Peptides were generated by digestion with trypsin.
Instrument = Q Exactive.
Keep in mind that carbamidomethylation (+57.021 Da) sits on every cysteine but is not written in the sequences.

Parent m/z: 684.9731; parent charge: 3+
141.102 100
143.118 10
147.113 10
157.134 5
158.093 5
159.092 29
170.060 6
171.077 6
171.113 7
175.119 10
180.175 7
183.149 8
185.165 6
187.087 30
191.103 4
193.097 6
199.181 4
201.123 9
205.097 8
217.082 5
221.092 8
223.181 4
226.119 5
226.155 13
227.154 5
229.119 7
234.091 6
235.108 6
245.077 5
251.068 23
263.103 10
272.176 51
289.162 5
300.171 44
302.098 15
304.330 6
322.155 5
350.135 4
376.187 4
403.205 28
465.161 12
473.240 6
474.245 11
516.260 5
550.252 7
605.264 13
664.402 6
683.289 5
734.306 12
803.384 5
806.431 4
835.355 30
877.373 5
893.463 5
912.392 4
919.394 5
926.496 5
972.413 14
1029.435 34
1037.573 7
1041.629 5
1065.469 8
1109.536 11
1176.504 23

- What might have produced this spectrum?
  - LWYGEDLFGHTESDNGGR	almost certain, 99%

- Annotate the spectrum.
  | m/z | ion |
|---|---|
| 272.176 | a2 |
| 300.171 | b2 |
| 1029.435 | y10 |
| 835.355 | y8 |
| 159.092 | Imm-W |
| 403.205 | y4 |
| 1176.504 | y11 |
| 302.098 | int. GED |
| 972.413 | y9 |
| 605.264 | y6 |
| 734.306 | y7 |
| 465.161 | int. YGED |
| 175.119 | y1 |
| 158.093 | y1-17 |
| 289.162 | y3 |
| 877.373 | y16(2+) |
| 350.135 | int. YGE |
| 376.187 | int. DLF |

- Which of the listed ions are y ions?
  y1, y3, y4, y6, y7, y8, y9, y10, y11 and y16.